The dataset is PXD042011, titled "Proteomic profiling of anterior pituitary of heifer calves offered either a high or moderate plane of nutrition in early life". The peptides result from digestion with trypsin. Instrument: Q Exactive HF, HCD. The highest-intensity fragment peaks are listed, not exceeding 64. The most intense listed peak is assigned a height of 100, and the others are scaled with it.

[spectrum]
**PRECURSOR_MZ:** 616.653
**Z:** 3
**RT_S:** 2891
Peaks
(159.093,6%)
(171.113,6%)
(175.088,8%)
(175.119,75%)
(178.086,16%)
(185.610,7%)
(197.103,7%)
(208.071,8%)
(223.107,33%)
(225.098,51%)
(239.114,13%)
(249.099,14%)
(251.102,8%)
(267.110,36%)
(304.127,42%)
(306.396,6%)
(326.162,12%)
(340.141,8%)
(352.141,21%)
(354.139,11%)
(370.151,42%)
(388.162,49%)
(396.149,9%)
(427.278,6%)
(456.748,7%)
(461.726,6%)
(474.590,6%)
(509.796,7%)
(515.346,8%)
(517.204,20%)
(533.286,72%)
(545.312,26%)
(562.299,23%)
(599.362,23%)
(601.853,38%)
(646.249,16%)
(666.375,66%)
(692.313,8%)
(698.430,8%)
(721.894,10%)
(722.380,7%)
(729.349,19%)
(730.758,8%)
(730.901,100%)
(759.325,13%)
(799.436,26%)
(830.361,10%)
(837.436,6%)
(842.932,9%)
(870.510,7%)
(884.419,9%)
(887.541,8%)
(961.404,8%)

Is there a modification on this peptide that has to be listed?
The answer is no.

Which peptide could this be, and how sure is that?
1. YSHEEIAMATVTALRR	99%

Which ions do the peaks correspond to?
y13^2+: 730.90
y1: 175.12
y14^3+: 533.29
y12^2+: 666.38
int. SH: 225.10
b3: 388.16
b3-H2O: 370.15
y11^2+: 601.85
int. HE: 267.11
a2: 223.11
y14^2+: 799.44
y10^2+: 545.31
y5-NH3: 599.36
y15^3+: 562.30
b4: 517.20
b5: 646.25
int. HE-H2O: 249.10
int. HE-CO: 239.11
b6: 759.33
int. SHE: 354.14
b7: 830.36
y13-H2O^2+: 721.89
y15^2+: 842.93
int. HEE: 396.15
y4: 515.35
b2: 251.10
b8: 961.40
y6-NH3: 698.43
y8: 887.54
y13-NH3^2+: 722.38
y9^2+: 509.80
y8-NH3: 870.51
int. SH-CO: 197.10
y3-NH3: 427.28